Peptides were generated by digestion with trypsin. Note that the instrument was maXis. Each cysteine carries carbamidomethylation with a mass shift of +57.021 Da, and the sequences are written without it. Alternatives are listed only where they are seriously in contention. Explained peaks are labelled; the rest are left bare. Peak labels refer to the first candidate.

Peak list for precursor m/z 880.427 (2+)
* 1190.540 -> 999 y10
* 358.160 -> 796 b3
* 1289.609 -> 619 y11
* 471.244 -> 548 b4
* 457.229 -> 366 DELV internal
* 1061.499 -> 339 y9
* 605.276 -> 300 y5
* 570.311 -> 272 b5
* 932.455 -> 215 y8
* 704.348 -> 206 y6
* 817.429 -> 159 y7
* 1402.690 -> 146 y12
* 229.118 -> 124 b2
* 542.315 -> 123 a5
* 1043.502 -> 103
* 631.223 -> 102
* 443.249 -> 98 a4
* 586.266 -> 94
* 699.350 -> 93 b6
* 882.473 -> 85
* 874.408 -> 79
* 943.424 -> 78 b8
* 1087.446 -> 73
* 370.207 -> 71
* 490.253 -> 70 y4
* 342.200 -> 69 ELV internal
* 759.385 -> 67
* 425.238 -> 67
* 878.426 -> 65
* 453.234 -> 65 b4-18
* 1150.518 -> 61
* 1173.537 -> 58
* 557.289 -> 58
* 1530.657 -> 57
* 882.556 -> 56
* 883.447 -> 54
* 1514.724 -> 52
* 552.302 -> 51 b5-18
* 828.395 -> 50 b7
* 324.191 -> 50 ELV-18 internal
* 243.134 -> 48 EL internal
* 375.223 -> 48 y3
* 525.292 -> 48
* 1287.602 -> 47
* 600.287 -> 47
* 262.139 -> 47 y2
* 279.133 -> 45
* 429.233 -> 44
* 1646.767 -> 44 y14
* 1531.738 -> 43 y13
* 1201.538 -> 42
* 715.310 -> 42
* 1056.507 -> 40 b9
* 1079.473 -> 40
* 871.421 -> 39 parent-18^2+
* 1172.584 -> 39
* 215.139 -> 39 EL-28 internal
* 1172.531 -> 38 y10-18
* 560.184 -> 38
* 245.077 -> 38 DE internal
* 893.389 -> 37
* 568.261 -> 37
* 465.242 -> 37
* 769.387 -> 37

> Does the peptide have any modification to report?
Modifications to report: none.

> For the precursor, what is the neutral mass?
1758.839 Da, calculated as (m/z − 1.00728) × 2.

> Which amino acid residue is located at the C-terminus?
K, that is, lysine.

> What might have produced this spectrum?
IDELVEEDLVDDLDK
Reliability: near certain, 99%

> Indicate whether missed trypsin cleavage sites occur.
No missed cleavages.

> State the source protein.
Patellin-3 (PATL3, Q56Z59), residues 197 to 211; it is shared, with other genes numbering 2.

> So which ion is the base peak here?
The m/z 1190.540 peak is y10, meaning the last 10 residues (EEDLVDDLDK), charge 1+.

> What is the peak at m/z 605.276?
The ion observed at m/z 605.276 is y5. It represents the last 5 residues (DDLDK), charge 1+.